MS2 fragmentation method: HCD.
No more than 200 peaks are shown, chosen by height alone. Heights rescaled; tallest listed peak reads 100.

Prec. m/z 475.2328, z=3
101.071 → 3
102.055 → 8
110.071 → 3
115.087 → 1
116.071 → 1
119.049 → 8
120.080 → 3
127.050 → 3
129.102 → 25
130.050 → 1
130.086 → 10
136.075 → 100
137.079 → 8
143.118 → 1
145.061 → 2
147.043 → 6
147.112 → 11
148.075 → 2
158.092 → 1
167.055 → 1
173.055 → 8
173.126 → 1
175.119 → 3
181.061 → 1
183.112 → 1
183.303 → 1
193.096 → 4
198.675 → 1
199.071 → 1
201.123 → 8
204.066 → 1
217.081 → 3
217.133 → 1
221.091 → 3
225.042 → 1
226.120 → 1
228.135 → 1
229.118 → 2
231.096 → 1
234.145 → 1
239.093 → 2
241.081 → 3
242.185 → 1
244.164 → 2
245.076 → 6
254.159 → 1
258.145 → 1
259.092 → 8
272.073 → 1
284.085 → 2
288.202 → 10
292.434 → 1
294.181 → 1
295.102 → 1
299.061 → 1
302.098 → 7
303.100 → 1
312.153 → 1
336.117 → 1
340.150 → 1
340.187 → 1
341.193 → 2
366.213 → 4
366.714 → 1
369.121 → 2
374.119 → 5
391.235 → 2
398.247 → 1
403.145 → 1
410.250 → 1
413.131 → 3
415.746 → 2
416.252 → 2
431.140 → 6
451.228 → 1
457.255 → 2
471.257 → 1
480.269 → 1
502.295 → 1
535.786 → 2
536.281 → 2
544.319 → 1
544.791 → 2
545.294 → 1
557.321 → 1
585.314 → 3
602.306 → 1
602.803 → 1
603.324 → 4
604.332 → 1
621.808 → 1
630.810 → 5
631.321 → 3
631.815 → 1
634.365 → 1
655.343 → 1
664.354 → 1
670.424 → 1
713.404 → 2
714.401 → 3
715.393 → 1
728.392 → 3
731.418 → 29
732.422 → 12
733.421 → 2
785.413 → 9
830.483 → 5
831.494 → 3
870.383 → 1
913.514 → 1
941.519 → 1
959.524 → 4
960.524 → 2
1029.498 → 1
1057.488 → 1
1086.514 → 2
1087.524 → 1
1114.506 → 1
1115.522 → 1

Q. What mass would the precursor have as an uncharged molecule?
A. The neutral mass is 1422.677 Da, from (m/z − 1.00728) × 3.

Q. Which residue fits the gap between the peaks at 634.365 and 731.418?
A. Gap of 97.053 observed, consistent with residue mass 97.053 for proline (P).

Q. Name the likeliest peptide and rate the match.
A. YGDEEVPRSPFK (99%)

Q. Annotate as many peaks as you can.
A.
102.06 → imm(E)
120.08 → imm(F)
129.10 → y1-H2O
130.09 → y1-NH3
136.08 → imm(Y)
137.08 → imm(Y) iso1
145.06 → GD-CO internal
147.11 → y1
173.06 → GD internal
193.10 → a2
201.12 → EV-CO internal
217.08 → DE-CO internal
221.09 → b2
229.12 → EV internal
231.10 → EE-CO internal
241.08 → EE-H2O internal
245.08 → DE internal
254.16 → PR internal
259.09 → EE internal
284.09 → GDE-H2O internal
294.18 → y2
302.10 → GDE internal
303.10 → GDE internal iso1
336.12 → b3
341.19 → PRS internal
366.21 → y6++
366.71 → y6++ iso1
374.12 → DEE internal
391.24 → y3
415.75 → y7++
416.25 → y7++ iso1
431.14 → GDEE internal
471.26 → y8-H2O++
480.27 → y8++
535.79 → y9-H2O++
536.28 → y9-NH3++
544.79 → y9++
545.29 → y9++ iso1
585.31 → PRSPF internal
602.31 → y10++
602.80 → y10++ iso1
621.81 → y11-H2O++
630.81 → y11++
634.37 → y5
713.40 → y6-H2O
714.40 → y6-NH3
731.42 → y6
732.42 → y6 iso1
733.42 → y6 iso2
830.48 → y7
831.49 → y7 iso1
941.52 → y8-H2O
959.52 → y8
960.52 → y8 iso1

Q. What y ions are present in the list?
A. y1, y2, y3, y5, y6, y7, y8, y9, y10 and y11.

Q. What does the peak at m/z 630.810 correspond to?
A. The signal at m/z 630.810 corresponds to y11++, namely the last 11 residues (GDEEVPRSPFK), charge 2+.

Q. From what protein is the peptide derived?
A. Filamin-A (FLNA, P21333), residues 1525 to 1536.